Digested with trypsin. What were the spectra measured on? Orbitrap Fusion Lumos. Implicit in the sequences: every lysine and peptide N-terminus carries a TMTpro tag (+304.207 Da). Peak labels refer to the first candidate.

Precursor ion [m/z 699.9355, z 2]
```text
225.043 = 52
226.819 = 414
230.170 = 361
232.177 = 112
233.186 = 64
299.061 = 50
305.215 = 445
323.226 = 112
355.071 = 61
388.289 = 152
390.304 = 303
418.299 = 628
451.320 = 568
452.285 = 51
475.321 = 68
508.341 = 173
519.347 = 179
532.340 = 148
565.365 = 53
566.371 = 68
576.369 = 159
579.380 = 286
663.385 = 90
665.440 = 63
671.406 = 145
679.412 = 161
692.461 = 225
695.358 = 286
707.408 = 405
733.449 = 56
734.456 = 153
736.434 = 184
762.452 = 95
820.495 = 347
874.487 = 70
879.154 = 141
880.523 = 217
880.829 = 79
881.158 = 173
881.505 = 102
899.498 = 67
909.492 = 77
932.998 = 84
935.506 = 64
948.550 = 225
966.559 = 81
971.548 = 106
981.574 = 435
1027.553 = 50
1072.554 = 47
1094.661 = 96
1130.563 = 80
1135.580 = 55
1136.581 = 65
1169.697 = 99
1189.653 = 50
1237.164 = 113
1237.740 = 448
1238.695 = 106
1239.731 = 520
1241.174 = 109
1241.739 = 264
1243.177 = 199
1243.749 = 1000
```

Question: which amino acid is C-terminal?
Lysine, written K.

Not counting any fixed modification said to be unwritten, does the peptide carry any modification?
None.

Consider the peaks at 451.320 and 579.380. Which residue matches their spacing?
The spacing of 128.060 matches glutamine (Q), whose residue mass is 128.059.

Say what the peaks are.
{"y1 +K": 451.320, "y2 +Q": 579.380, "y3 +L": 692.461, "y5 +GM": 880.523, "y6 +T": 981.574, "b1 +I": 418.299, "b2 +T": 519.347, "b3 +G": 576.369, "b4 +M": 707.408, "b5 +L": 820.495, "b6 +Q": 948.550, "a1": 390.304, "cleaved tag": 305.215}

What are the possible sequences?
ITGMLQK, secure, 99%
Probable co-eluting peptide: NIFGYQYTIPTHQGR, 3+, precursor 700.37. Ions: b2 532.340, b3 679.412, y6 695.358, b4 736.434, b5 899.498, y8 909.492, b6 1027.553, y9 1072.554